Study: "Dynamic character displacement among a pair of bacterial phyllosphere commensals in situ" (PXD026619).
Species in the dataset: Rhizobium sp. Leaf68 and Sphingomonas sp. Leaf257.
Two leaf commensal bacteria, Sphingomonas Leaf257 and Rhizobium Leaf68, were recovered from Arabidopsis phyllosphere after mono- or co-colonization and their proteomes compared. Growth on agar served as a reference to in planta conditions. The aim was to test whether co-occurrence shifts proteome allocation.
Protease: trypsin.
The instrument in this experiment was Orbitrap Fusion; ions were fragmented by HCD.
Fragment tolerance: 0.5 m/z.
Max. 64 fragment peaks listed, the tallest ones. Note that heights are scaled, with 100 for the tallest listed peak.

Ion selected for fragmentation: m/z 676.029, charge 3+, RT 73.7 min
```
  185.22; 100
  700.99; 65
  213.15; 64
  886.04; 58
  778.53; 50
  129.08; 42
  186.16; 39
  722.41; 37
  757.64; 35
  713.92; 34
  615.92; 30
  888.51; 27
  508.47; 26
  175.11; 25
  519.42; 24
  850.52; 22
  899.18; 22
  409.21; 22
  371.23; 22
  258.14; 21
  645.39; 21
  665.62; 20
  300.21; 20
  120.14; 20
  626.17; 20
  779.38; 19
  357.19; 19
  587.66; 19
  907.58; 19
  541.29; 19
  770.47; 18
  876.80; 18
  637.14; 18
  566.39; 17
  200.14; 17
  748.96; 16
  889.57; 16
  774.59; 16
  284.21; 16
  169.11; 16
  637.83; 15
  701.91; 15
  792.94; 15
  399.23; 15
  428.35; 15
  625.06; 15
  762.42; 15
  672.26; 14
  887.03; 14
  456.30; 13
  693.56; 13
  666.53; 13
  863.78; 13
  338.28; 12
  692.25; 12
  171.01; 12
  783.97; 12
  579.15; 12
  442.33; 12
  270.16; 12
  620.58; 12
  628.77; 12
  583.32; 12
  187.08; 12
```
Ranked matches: no peptide assigned
Precursor neutral mass: 2025.065 Da